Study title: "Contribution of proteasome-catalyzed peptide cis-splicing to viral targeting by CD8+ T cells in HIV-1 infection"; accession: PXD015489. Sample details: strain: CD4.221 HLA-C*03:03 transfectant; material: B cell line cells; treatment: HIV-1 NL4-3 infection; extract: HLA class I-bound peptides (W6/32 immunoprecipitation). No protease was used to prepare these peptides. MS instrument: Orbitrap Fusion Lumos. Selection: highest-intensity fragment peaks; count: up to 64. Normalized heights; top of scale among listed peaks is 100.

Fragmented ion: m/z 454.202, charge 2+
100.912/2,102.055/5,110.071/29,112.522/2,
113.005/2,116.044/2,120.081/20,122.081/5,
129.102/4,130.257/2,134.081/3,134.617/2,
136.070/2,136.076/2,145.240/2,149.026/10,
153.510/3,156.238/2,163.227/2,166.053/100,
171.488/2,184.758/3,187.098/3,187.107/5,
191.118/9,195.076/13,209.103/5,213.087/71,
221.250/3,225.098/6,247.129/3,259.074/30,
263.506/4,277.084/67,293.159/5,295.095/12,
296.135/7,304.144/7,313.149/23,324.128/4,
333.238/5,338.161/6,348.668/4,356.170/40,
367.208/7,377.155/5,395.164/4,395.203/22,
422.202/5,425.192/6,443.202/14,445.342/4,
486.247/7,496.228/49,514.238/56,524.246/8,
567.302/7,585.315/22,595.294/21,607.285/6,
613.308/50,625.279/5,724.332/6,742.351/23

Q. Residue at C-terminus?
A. That is methionine (M).

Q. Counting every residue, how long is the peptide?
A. Number of residues: 8.

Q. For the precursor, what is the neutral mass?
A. A neutral mass of 906.389 Da follows from (m/z − 1.00728) × 2.

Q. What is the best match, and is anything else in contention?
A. FAHSAVEM[Oxidation] - almost certain, 99%

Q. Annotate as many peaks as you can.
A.
imm E: 102.055
imm H: 110.071
imm F: 120.081
y1: 166.053
a2: 191.118
internal-AH: 209.103
internal-HS: 225.098
y2-H2O: 277.084
y2: 295.095
internal-AHS: 296.135
b3-H2O: 338.161
b3: 356.170
internal-HSAV: 395.203
precursor-CH4SO^2: 422.202
b4-H2O: 425.192
b4: 443.202
a5: 486.247
b5-H2O: 496.228
b5: 514.238
a6: 585.315
b6-H2O: 595.294
b6: 613.308
b7: 742.351

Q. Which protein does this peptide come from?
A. 3'-5' exoribonuclease HELZ2 (HELZ2, Q9BYK8), residues 241 to 248.

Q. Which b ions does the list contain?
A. b3, b4, b5, b6 and b7.